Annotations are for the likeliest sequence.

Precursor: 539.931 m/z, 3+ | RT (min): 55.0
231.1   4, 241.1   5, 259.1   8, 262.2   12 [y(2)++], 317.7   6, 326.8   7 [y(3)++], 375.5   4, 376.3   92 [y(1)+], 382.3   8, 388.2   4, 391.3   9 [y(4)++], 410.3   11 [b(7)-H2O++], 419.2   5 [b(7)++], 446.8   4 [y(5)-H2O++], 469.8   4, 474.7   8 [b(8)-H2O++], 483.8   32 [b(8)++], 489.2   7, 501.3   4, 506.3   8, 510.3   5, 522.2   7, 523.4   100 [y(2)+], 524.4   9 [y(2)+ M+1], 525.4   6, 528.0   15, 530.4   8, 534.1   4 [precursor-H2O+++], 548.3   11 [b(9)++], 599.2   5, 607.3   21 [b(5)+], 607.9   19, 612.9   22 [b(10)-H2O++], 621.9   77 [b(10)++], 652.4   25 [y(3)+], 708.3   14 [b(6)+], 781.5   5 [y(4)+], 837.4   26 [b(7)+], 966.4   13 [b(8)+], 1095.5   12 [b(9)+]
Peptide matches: {"RDMGFTEEEFK(tmt)": "high"}
Chemical formula: C68[13C]4H109N16[15N]O23S | Share of listed intensity explained: 80% | Species: Homo sapiens | Residues whose order the peaks leave open: R1-F5

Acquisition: Biological source: Homo sapiens. Sample conditions: run type: fraction series; strain: Jurkat; material: cells; health: T-cell acute lymphoblastic leukemia cell line; time: 4 hours; tmt channels: vehicle (DMSO) x3, ALV1 1 µM, ALV2 1 µM; fraction: 23. Protein cleavage by trypsin. Which instrument and fragmentation? Orbitrap Fusion Lumos and CID. Fragment masses are of low resolution, good to about 0.5 m/z.